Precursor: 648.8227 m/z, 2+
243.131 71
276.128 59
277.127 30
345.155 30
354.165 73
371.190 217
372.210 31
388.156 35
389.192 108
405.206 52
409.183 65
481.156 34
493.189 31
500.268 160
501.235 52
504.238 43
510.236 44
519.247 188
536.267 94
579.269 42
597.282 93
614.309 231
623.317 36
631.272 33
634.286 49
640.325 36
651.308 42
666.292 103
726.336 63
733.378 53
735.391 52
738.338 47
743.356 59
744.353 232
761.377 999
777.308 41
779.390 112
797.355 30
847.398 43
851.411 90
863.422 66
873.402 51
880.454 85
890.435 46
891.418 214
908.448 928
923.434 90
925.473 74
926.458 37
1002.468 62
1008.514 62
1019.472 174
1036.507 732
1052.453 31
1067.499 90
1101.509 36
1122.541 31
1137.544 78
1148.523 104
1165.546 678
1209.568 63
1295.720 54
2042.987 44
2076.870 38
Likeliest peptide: KELENFFQEL, very high
Chemical formula: C60H89N13O19
Precursor mass error: -6.9 ppm
Cleavages seen: 6 of 9
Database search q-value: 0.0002
From protein: Calretinin (CALB2, P22676)
Position in protein: 39-48
Taxon: Homo sapiens
Order not fixed by the main ion series: K1-E4
Peak annotations:
243.131 71 y2-H2O
276.128 59 int. FQ
277.127 30 ?
345.155 30 ?
354.165 73 ?
371.190 217 y3-H2O
372.210 31 ?
388.156 35 ?
389.192 108 ?
405.206 52 ?
409.183 65 int. NFF
481.156 34 ?
493.189 31 ?
500.268 160 b4
501.235 52 ?
504.238 43 int. LENF
510.236 44 b8-NH3^2+
519.247 188 y4-NH3
536.267 94 y4
579.269 42 ?
597.282 93 b5-NH3
614.309 231 b5
623.317 36 ?
631.272 33 ?
634.286 49 ?
640.325 36 ?
651.308 42 ?
666.292 103 ?
726.336 63 ?
733.378 53 a6
735.391 52 ?
738.338 47 ?
743.356 59 b6-H2O
744.353 232 b6-NH3
761.377 999 b6
777.308 41 ?
779.390 112 ?
797.355 30 ?
847.398 43 ?
851.411 90 ?
863.422 66 ?
873.402 51 ?
880.454 85 a7
890.435 46 b7-H2O
891.418 214 b7-NH3
908.448 928 b7
923.434 90 ?
925.473 74 ?
926.458 37 ?
1002.468 62 ?
1008.514 62 a8
1019.472 174 b8-NH3
1036.507 732 b8
1052.453 31 ?
1067.499 90 ?
1101.509 36 ?
1122.541 31 ?
1137.544 78 a9
1148.523 104 b9-NH3
1165.546 678 b9
1209.568 63 ?
1295.720 54 ?
2042.987 44 ?
2076.870 38 ?

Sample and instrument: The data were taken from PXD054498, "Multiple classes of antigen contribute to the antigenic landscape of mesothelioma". The specimen is from Homo sapiens. Sample details: material: pleural effusion cells; clinical group: epithelioid malignant pleural mesothelioma; extract: HLA class I peptides (W6/32 immunoprecipitation). Enzyme field: none; sample not digested. Measurements were performed with Bruker Daltonics timsTOF series as the instrument.